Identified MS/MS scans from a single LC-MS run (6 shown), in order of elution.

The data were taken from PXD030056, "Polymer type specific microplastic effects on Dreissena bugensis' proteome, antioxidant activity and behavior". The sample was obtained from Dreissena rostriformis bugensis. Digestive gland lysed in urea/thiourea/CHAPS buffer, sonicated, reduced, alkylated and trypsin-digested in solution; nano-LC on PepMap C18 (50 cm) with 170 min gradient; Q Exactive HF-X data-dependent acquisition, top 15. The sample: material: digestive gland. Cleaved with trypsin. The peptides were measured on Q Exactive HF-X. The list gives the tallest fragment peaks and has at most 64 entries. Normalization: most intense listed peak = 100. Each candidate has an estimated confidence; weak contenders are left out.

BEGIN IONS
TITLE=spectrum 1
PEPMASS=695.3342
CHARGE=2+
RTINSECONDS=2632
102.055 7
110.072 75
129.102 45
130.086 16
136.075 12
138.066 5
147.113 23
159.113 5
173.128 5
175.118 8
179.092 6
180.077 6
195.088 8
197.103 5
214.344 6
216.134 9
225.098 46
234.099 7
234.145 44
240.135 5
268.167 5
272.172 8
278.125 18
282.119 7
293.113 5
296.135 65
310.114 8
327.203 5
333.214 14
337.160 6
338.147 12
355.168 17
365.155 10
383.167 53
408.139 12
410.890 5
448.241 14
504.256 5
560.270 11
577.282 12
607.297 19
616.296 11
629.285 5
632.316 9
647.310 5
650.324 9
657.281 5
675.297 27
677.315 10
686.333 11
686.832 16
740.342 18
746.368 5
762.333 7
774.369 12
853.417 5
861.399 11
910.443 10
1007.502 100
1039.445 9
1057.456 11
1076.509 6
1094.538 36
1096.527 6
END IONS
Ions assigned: 102.055 is E immonium, 110.072 is H immonium, 129.102 is y1-H2O, 130.086 is y1-NH3, 136.075 is Y immonium, 147.113 is y1, 195.088 is int(GH), 197.103 is int(HS-CO), 216.134 is y2-H2O, 225.098 is int(HS), 234.145 is y2, 268.167 is int(PGI), 278.125 is b3-H2O, 282.119 is int(GHS), 293.113 is int(YE), 296.135 is b3, 333.214 is y3, 365.155 is b4-H2O, 383.167 is b4, 408.139 is int(YED), 448.241 is y4, 504.256 is y9 2+, 560.270 is int(PGIYE), 577.282 is y5, 607.297 is y11-H2O 2+, 616.296 is y11 2+, 632.316 is b7-H2O, 650.324 is b7, 675.297 is int(PGIYED), 686.333 is p-H2O 2+, 686.832 is p-H2O 2+ isotope, 740.342 is y6, 910.443 is y8, 1007.502 is y9, 1039.445 is b10-H2O, 1057.456 is b10, 1094.538 is y10
First choice: TGHSPGIYEDVSK
Probability correct: 0.99
PTMs: none | Precursor mass error: -2.4 ppm | Share of listed intensity explained: 81% | Backbone bonds with an ion: 10 of 12 | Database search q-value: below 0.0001 | Observed mass: 1388.654 Da

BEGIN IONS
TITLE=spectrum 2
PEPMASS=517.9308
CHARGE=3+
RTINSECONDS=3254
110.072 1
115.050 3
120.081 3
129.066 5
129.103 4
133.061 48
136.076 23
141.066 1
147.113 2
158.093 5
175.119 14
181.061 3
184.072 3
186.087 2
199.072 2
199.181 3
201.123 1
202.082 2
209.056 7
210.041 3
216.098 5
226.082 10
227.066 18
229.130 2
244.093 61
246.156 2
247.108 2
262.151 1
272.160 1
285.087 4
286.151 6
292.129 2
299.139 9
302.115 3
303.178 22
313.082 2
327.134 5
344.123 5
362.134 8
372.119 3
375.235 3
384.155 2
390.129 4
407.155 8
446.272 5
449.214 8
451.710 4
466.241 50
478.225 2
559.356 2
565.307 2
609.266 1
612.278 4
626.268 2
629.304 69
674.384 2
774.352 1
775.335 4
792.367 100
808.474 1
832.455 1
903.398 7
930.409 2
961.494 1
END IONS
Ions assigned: 136.076 is Y immonium, 158.093 is a2, 175.119 is y1, 186.087 is b2, 262.151 is y2, 375.235 is y3, 446.272 is y4, 559.356 is y5, 674.384 is y6, 832.455 is y8, 961.494 is y9
First choice: ANYNKESADLALSR
Probability correct: 0.90
PTMs: none | Precursor mass error: +1.1 ppm | Share of listed intensity explained: 10% | Backbone bonds with an ion: 9 of 13 | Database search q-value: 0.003 | Observed mass: 1550.771 Da

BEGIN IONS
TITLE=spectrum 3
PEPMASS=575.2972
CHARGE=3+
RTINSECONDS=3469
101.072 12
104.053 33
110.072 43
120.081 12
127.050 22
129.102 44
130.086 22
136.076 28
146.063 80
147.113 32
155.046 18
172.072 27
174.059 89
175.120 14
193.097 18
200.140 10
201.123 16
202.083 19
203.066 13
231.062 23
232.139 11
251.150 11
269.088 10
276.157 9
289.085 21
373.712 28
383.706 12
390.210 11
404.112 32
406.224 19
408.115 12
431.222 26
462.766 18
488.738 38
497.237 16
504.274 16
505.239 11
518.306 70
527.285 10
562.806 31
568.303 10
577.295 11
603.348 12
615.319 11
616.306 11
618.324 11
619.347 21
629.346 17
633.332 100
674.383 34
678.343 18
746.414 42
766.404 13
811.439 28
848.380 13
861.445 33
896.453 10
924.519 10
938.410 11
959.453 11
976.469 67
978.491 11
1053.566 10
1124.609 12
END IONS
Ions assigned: 101.072 is Q immonium, 110.072 is H immonium, 129.102 is y1-H2O, 130.086 is y1-NH3, 147.113 is y1, 155.046 is b2-NH3, 172.072 is b2, 269.088 is b3-NH3, 406.224 is y8 2+, 462.766 is y9 2+, 527.285 is y10 2+, 562.806 is y11 2+, 603.348 is y6, 619.347 is y12 2+, 674.383 is y7, 811.439 is y8, 924.519 is y9, 1053.566 is y10, 1124.609 is y11
First choice: GNNSNLAELHAQSAGLK
Probability correct: 0.99
PTMs: none | Precursor mass error: +2.8 ppm | Share of listed intensity explained: 27% | Backbone bonds with an ion: 9 of 16 | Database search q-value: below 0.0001 | Observed mass: 1722.870 Da

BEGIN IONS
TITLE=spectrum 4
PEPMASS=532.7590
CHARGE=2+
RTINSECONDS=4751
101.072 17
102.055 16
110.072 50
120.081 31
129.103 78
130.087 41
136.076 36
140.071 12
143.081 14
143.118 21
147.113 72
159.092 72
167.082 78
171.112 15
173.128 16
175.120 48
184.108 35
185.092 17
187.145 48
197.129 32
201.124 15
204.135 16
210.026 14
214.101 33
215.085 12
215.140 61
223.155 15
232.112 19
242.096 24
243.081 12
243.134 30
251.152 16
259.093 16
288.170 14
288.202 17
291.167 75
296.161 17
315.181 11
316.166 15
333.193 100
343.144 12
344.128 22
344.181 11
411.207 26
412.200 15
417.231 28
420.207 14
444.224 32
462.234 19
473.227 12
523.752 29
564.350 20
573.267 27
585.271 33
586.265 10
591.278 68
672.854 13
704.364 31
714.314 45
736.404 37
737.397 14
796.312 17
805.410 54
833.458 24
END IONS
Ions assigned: 101.072 is a1, 102.055 is E immonium, 129.103 is y1-H2O, 130.087 is y1-NH3, 147.113 is y1, 159.092 is W immonium, 232.112 is a2, 242.096 is b2-H2O, 243.081 is b2-NH3, 315.181 is y2-H2O, 316.166 is y2-NH3, 333.193 is y2, 343.144 is b3-H2O, 344.128 is b3-NH3, 344.181 is int(TLE), 444.224 is y3-H2O, 462.234 is y3, 473.227 is int(TLEE), 523.752 is p-H2O 2+, 573.267 is y4-H2O, 585.271 is b5-H2O, 591.278 is y4, 704.364 is y5, 714.314 is b6-H2O, 805.410 is y6
First choice: QMTLEEWK
Probability correct: 0.99
PTMs: none | Precursor mass error: +2.5 ppm | Share of listed intensity explained: 46% | Backbone bonds with an ion: 6 of 7 | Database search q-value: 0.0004 | Observed mass: 1063.503 Da

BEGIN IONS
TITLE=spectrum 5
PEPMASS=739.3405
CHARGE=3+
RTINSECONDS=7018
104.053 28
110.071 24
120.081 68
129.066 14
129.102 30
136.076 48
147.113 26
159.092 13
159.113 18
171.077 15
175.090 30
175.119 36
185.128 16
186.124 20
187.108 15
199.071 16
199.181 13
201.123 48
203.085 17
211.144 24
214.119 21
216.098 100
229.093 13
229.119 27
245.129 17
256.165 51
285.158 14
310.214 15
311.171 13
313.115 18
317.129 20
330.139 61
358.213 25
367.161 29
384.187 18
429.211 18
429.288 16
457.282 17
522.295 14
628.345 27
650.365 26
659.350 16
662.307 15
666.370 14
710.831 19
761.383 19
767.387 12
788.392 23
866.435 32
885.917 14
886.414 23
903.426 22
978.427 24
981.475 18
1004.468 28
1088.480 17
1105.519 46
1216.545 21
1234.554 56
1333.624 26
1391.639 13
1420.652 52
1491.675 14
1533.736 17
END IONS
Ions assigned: 104.053 is M immonium, 110.071 is H immonium, 120.081 is F immonium, 175.090 is a2, 175.119 is y1, 186.124 is y3-H2O 2+, 203.085 is b2, 317.129 is b3, 650.365 is y5, 761.383 is y6-H2O, 866.435 is y7, 981.475 is y8, 1088.480 is b10, 1491.675 is y12
First choice: MANLTGHTFDFDSENFTLR
Probability correct: 0.90
PTMs: none | Precursor mass error: -0.3 ppm | Share of listed intensity explained: 23% | Backbone bonds with an ion: 8 of 18 | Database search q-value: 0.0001 | Observed mass: 2215.000 Da
Likely co-fragmented peptide: TNNVAALLSVETTDEHDFIK (3+, m/z 739.70): 147.113 is y1, 216.098 is b2, 330.139 is b3, 429.211 is b4, 522.295 is y4, 659.350 is y5, 788.392 is y6, 903.426 is y7, 1004.468 is y8, 1105.519 is y9, 1234.554 is y10, 1333.624 is y11, 1420.652 is y12, 1533.736 is y13

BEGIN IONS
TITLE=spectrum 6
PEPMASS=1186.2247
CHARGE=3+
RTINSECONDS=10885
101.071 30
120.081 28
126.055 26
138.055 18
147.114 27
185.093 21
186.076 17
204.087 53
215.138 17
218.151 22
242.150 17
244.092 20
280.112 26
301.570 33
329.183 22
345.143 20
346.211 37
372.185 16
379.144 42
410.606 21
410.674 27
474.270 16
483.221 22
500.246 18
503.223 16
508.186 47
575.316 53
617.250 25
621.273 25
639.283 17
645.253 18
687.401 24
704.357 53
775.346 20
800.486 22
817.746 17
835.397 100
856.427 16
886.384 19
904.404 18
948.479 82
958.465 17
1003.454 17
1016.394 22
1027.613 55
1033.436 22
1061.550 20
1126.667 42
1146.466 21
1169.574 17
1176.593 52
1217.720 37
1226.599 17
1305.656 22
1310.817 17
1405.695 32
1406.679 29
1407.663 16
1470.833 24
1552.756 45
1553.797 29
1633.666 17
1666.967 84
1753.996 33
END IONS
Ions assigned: 101.071 is Q immonium, 120.081 is F immonium, 147.114 is y1, 185.093 is b2-H2O, 218.151 is y2, 329.183 is y3-NH3, 345.143 is int(TQD), 346.211 is y3, 372.185 is int(SGNL), 474.270 is y4, 575.316 is y5, 704.357 is y6, 775.346 is b7, 835.397 is y7, 886.384 is b8-H2O, 904.404 is b8, 948.479 is y8, 1016.394 is b9-NH3, 1033.436 is b9, 1061.550 is y9, 1146.466 is b10-H2O, 1176.593 is y10, 1405.695 is y12, 1552.756 is y13
First choice: TTTNDELEEMLESGNLQVFTQDIIMETQQAK
Probability correct: 0.99
PTMs: none | Precursor mass error: -2.1 ppm | Share of listed intensity explained: 43% | Backbone bonds with an ion: 15 of 30 | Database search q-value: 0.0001 | Observed mass: 3555.652 Da